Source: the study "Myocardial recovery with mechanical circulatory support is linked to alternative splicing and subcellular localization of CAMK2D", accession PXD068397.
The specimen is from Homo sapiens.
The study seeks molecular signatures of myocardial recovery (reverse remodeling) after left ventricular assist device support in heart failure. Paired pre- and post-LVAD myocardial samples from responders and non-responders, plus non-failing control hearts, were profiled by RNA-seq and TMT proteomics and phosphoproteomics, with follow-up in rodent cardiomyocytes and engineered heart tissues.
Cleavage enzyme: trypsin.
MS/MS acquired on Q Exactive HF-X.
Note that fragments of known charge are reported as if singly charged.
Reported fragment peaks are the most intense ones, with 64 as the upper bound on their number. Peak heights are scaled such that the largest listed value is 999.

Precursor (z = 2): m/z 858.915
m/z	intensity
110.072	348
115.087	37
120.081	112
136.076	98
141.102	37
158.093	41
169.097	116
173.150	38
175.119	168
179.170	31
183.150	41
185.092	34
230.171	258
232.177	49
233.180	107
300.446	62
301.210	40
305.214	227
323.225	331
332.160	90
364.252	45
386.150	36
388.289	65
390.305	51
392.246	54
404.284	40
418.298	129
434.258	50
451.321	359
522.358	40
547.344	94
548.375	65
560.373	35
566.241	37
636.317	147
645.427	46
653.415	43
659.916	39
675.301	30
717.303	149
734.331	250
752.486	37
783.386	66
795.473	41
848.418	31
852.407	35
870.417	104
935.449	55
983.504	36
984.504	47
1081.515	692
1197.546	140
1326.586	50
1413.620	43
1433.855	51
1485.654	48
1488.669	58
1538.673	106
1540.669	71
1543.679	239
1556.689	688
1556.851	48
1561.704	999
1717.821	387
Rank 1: [TMTpro]-SEDFSLPAYMD[Dehydrated]R
How sure: 0.85
Mods: a TMTpro tag on the N-terminus and dehydration on D11
Explained intensity: 29%
Bond coverage: 7 of 11
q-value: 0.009
Protein's organism: Homo sapiens
Interpreted peaks: 120.081: immonium F, 136.076: immonium Y, 158.093: y_1-NH3, 175.119: y_1, 305.214: cleaved tag, 332.160: internal PAY, 364.252: a_1, 386.150: y_3-NH3, 392.246: b_1, 566.241: y_4, 636.317: b_3, 717.303: y_6-NH3, 734.331: y_6, 783.386: b_4, 852.407: b_5-H2O, 870.417: b_5, 983.504: b_6, 1081.515: y_9